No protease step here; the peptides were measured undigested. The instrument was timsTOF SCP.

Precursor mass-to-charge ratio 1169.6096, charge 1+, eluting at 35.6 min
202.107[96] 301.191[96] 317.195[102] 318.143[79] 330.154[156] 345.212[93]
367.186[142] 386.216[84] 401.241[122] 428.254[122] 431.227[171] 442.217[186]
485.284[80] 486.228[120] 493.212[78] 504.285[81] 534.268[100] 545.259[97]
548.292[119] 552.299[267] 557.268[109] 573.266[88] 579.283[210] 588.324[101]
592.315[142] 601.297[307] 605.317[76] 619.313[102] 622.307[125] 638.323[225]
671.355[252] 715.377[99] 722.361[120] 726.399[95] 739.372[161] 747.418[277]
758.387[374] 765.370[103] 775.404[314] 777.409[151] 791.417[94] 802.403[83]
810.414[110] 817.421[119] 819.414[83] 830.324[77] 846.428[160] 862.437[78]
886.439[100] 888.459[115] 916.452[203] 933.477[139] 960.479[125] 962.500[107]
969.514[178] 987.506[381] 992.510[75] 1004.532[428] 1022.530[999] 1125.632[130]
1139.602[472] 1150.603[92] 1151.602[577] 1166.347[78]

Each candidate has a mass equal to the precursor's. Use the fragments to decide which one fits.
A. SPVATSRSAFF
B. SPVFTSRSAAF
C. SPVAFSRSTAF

The answer is B. The b and y ions that match come to 2 for A, 8 for B and 3 for C.

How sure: 99%
Annotated peaks: internal-RSAA 386.216, b4 431.227, y5-NH3 534.268, b6-H2O 601.297, b6 619.313, y6 638.323, y7 739.372, a7 747.418, b7-NH3 758.387, b7 775.404, b8 862.437, y8 886.439, b9-NH3 916.452, b9 933.477